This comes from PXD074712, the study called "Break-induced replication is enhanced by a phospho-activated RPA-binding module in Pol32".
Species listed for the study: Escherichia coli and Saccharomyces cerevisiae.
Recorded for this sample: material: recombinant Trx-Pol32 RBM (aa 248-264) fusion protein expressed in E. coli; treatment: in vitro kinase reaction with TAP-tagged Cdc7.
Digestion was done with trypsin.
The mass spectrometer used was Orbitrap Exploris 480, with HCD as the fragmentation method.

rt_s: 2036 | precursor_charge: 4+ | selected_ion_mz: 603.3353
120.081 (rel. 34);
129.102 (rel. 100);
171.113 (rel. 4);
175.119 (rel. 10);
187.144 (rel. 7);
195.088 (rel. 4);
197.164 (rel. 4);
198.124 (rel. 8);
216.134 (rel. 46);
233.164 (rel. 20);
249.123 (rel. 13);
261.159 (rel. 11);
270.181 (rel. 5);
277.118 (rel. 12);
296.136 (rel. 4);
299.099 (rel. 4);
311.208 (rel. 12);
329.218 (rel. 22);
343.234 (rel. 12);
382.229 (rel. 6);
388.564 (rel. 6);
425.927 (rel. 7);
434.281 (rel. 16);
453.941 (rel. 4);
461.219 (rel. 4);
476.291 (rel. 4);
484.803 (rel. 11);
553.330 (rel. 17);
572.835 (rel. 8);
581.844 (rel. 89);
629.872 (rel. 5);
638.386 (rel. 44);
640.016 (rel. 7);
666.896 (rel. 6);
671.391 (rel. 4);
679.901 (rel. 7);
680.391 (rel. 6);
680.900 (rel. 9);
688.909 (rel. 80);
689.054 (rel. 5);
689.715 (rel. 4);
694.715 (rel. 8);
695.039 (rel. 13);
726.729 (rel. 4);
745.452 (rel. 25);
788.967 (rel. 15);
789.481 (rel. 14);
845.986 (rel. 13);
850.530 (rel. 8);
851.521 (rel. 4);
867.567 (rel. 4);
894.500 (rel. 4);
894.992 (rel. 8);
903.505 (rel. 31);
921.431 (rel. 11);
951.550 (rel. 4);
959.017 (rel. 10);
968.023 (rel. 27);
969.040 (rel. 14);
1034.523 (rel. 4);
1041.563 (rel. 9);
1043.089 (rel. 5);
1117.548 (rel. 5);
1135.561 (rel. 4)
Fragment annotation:
175.12,y_1
434.28,y_7++
484.80,y_8++
553.33,y_9++
581.84,y_10++
638.39,y_11++
425.93,y_11+++
688.91,y_12++
745.45,y_13++
788.97,y_14++
845.99,y_15++
903.51,y_16++
968.02,y_17++
1041.56,y_18++
694.72,y_18+++
216.13,b_2
329.22,b_3
476.29,b_4
921.43,b_8
461.22,b_8++
1034.52,b_9
1135.56,b_10
850.53,y_7-NH3
572.84,y_10-H2O++
629.87,y_11-NH3++
679.90,y_12-H2O++
680.39,y_12-NH3++
894.50,y_16-H2O++
894.99,y_16-NH3++
959.02,y_17-H2O++
198.12,b_2-H2O
311.21,b_3-H2O
1117.55,b_10-H2O
171.11,internal IG
195.09,internal GH
233.16,internal IF-CO
249.12,internal FE-CO
261.16,internal IF
277.12,internal FE
296.14,internal GHT
120.08,imm. F
Ranked matches:
* SKIFEDNSLTIGHTPLVRLNR [0.99]
Bonds covered: 14 of 20
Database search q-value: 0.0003
Neutral mass: 2409.312 Da